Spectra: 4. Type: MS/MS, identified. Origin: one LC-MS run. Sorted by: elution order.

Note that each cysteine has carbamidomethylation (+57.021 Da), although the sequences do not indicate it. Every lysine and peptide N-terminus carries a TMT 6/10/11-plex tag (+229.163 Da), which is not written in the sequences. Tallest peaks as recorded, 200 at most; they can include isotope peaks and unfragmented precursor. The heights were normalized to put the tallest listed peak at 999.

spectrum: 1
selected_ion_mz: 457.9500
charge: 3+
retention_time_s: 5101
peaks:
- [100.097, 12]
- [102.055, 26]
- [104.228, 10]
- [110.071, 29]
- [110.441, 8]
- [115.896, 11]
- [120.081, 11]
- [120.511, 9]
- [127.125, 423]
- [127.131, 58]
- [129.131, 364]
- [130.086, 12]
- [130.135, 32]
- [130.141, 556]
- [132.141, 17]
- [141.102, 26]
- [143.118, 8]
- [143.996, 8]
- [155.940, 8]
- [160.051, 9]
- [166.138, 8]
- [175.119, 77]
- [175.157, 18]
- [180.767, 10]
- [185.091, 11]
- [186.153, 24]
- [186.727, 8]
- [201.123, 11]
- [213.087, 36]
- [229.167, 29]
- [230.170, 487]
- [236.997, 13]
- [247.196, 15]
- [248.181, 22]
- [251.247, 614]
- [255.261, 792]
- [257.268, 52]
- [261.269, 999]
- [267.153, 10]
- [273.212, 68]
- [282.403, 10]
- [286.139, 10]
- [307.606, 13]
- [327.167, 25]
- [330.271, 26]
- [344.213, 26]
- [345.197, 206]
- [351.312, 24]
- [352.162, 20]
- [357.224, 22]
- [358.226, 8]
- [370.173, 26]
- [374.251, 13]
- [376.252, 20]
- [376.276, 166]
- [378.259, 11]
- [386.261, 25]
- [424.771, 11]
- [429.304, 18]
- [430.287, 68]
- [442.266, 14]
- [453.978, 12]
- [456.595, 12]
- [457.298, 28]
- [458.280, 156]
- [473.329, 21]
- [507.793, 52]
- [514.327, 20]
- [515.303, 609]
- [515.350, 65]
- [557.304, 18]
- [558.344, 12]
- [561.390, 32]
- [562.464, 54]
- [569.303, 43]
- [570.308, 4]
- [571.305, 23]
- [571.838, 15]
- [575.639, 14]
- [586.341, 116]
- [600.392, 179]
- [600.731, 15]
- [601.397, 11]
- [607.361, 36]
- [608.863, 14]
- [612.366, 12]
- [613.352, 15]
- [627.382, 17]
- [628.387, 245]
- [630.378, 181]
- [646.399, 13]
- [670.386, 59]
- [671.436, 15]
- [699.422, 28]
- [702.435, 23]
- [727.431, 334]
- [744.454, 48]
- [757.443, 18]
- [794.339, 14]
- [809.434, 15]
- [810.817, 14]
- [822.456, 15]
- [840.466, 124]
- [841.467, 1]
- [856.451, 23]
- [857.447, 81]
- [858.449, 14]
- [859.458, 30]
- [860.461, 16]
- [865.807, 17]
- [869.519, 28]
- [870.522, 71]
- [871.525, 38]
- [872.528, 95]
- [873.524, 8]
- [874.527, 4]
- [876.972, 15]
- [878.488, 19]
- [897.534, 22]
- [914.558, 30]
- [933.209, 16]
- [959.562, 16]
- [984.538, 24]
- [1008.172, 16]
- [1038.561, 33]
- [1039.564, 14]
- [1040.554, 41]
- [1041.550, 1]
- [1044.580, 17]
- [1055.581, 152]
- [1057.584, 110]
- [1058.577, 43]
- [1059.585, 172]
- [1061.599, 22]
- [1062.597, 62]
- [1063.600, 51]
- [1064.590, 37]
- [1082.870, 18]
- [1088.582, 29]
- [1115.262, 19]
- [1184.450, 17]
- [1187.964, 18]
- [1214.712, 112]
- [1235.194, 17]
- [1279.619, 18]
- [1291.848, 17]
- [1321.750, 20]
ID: DLGLPDRK - 98%
Precursor mass error: -0.4 ppm; Precursor neutral mass: 1370.828 Da
Matched peaks:
127.125: reporter ion
127.131: reporter ion
129.131: reporter ion
130.135: reporter ion
130.141: reporter ion
230.170: whole tag
345.197: b1
376.276: y1
430.287: a2
514.327: y7 2+
515.303: b3
515.350: y2-NH3
600.392: a4
601.397: a4 M+1
628.387: b4
630.378: y3-NH3
727.431: y4-NH3
744.454: y4
822.456: b6-H2O
840.466: b6
841.467: b6 M+1
897.534: y6-NH3
914.558: y6

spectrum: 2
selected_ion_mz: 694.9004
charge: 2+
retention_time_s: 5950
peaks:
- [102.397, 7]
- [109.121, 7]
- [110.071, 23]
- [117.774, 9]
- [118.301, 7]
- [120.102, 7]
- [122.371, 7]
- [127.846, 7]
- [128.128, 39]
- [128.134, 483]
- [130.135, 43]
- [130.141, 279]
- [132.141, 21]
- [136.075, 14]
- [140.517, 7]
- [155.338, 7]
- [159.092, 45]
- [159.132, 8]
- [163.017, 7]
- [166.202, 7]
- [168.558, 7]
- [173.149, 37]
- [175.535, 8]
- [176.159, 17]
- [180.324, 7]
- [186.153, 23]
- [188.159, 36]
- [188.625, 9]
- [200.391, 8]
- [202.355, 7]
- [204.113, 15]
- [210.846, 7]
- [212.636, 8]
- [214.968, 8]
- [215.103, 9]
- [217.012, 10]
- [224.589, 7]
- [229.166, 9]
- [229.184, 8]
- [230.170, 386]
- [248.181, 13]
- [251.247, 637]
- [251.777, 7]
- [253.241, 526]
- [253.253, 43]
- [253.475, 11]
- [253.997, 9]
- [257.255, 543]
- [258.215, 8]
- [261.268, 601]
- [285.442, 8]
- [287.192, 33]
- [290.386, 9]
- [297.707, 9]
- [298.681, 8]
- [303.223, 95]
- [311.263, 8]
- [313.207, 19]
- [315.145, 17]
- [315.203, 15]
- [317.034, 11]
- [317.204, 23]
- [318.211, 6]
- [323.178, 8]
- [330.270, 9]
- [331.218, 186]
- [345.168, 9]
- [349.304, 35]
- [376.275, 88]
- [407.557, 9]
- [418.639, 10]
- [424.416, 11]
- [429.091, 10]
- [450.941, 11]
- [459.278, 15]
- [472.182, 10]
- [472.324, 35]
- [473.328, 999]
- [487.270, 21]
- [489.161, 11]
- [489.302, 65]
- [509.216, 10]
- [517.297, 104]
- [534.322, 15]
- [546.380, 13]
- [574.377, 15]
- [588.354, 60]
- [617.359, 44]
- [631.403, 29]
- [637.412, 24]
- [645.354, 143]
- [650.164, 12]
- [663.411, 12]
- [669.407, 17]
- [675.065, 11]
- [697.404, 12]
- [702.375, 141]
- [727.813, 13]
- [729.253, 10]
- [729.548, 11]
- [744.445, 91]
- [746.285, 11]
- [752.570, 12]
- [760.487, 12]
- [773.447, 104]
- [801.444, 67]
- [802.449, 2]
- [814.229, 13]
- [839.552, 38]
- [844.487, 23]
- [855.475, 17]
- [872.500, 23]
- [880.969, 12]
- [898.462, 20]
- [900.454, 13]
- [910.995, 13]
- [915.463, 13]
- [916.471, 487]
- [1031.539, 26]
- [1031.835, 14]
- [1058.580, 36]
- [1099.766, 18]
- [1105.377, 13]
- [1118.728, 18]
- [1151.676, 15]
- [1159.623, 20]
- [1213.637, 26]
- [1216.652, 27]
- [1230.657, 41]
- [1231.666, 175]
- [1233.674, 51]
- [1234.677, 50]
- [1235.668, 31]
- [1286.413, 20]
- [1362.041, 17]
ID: TWQGVDPK - 99%
Precursor mass error: -0.2 ppm; Precursor neutral mass: 1387.786 Da
Matched peaks:
128.128: reporter ion
128.134: reporter ion
130.135: reporter ion
130.141: reporter ion
159.092: immonium W
230.170: whole tag
303.223: a1
331.218: b1
376.275: y1
473.328: y2
489.302: a2
517.297: b2
588.354: y3
617.359: a3
645.354: b3
669.407: y4-H2O
702.375: b4
744.445: y5
773.447: a5
801.444: b5
802.449: b5 M+1
855.475: y6-NH3
872.500: y6
898.462: b6-H2O
916.471: b6
1058.580: y7

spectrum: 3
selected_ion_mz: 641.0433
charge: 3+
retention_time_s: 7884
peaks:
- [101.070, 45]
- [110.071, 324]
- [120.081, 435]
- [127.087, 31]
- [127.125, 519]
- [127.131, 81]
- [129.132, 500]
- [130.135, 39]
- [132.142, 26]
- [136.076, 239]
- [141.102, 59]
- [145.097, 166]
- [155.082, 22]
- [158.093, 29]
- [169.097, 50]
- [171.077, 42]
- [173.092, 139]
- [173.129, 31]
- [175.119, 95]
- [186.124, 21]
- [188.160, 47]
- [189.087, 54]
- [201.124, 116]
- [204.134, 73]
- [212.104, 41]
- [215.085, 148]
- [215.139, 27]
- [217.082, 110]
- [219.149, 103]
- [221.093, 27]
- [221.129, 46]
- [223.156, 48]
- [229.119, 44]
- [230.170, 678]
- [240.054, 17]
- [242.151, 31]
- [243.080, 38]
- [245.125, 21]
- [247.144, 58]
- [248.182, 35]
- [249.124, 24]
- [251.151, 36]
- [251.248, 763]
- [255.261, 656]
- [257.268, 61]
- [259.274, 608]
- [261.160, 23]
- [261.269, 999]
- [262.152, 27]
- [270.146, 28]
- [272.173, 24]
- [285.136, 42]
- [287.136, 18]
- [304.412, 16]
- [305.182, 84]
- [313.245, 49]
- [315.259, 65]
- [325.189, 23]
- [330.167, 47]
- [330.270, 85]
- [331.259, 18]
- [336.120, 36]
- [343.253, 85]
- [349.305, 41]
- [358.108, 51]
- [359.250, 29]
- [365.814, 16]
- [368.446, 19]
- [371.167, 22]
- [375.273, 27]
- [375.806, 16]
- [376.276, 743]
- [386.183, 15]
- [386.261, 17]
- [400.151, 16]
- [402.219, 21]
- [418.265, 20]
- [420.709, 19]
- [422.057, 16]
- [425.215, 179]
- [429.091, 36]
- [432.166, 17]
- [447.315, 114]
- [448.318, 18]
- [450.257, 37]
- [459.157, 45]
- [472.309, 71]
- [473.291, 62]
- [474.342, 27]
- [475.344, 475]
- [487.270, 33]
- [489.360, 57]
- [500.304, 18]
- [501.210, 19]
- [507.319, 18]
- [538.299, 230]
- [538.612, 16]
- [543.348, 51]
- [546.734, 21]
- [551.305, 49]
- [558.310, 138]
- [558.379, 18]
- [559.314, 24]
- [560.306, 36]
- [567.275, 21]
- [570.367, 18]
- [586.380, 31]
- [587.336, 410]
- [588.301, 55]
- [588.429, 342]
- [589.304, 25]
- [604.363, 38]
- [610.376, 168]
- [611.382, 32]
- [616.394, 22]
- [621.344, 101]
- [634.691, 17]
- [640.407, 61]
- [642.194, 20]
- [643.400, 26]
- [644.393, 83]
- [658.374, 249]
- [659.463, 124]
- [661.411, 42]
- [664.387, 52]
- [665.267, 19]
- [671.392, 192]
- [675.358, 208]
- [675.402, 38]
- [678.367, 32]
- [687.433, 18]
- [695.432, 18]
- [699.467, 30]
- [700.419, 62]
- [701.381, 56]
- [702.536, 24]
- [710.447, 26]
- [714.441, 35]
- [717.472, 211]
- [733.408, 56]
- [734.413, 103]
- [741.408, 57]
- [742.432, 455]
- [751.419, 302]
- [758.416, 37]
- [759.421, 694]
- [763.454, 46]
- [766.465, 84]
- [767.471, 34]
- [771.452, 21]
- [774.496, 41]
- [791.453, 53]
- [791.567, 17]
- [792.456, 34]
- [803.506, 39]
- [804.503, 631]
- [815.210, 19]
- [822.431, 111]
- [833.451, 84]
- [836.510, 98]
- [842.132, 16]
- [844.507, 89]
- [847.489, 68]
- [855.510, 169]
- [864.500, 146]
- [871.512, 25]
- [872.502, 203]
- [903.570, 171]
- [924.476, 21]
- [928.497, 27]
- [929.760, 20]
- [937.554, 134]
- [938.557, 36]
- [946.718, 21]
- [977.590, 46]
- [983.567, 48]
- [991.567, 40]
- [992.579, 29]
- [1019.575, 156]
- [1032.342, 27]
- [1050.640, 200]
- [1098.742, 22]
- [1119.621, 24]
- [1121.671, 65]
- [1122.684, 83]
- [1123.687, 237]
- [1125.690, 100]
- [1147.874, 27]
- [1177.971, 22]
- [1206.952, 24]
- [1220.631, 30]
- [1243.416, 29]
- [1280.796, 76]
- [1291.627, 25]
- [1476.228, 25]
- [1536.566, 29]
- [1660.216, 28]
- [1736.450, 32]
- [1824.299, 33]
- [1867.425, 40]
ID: EQALALQTAGVYAK - 90%
Precursor mass error: -0.3 ppm; Precursor neutral mass: 1920.108 Da
Matched peaks:
101.070: immonium Q
127.125: reporter ion
127.131: reporter ion
129.132: reporter ion
130.135: reporter ion
136.076: immonium Y
230.170: whole tag
359.250: y1-NH3
376.276: y1
447.315: y2
448.318: y2 M+1
487.270: b2
558.310: b3
559.314: b3 M+1
610.376: y3
611.382: y3 M+1
643.400: a4
671.392: b4
742.432: b5
766.465: y5
767.471: y5 M+1
855.510: b6
983.567: b7

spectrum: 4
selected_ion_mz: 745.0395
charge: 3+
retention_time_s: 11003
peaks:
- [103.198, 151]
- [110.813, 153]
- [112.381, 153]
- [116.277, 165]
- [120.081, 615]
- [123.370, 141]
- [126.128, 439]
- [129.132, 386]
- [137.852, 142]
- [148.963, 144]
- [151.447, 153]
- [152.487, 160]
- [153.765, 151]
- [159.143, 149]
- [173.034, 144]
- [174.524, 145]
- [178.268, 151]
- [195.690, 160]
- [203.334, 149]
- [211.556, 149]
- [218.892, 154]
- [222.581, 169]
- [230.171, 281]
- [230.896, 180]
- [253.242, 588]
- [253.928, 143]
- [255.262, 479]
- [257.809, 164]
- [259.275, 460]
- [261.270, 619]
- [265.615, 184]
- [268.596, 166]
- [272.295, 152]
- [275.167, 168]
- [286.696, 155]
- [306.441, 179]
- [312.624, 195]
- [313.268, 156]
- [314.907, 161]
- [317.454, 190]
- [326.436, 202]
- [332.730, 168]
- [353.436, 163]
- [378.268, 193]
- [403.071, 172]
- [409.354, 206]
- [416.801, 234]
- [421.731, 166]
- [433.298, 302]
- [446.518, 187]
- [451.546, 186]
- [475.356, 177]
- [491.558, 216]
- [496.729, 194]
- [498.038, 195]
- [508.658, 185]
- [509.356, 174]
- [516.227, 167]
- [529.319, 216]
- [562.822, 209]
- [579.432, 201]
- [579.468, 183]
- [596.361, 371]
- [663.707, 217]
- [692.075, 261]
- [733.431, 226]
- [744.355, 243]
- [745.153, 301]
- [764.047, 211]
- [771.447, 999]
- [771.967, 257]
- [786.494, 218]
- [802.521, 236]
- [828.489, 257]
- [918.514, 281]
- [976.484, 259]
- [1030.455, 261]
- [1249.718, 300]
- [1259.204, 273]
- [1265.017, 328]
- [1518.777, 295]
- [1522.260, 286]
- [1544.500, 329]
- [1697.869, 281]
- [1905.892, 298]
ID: DALLEFVADNCCYGK - 90%
Precursor mass error: +0.3 ppm; Precursor neutral mass: 2232.097 Da
Matched peaks:
120.081: immonium F
126.128: reporter ion
129.132: reporter ion
230.171: whole tag
433.298: y2
529.319: b3
596.361: y3
771.447: b5
918.514: b6

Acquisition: Sample source (organism): Mytilus galloprovincialis. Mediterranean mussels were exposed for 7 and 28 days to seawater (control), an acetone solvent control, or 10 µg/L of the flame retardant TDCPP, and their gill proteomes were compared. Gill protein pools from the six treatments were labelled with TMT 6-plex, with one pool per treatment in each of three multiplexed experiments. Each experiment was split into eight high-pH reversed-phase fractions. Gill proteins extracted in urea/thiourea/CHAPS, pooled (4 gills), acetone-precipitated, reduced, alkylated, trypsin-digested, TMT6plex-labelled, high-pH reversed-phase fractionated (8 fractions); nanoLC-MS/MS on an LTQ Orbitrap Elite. Recorded for this sample: run type: fraction series; material: gills; mixed conditions: control, solvent control (acetone) and TDCPP 10 µg/L at 7 and 28 days; extract: high pH reversed-phase peptide fraction; fraction: fraction 5. Proteins were cut into peptides with trypsin. Run on LTQ Orbitrap Elite.